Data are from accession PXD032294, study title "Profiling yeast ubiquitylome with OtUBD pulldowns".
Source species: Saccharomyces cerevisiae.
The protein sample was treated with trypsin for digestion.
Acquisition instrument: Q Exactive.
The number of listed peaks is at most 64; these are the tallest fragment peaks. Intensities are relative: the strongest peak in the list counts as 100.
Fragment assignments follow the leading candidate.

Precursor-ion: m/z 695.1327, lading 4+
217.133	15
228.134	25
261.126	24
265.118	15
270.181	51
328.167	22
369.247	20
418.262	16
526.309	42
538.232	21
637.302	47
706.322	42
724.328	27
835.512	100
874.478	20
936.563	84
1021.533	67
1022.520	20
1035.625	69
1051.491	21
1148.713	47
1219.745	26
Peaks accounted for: 526.309 y4; 835.512 y7; 418.262 y7^2; 936.563 y8; 1035.625 y9; 1148.713 y10; 1219.745 y11; 261.126 b2; 538.232 b4; 637.302 b5; 724.328 b6; 706.322 b6-H2O; 1051.491 b9-H2O; 228.134 int(VQ); 265.118 int(TY)
Proposed peptide: LM[Oxidation]YNVSPFTYVVQALVTPLVHNKK [0.90]
Chemical formula: C130H205N31O34S
Explained intensity: 74%
Cleavages seen: 10 of 23
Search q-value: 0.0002
Measured neutral mass: 2776.502 Da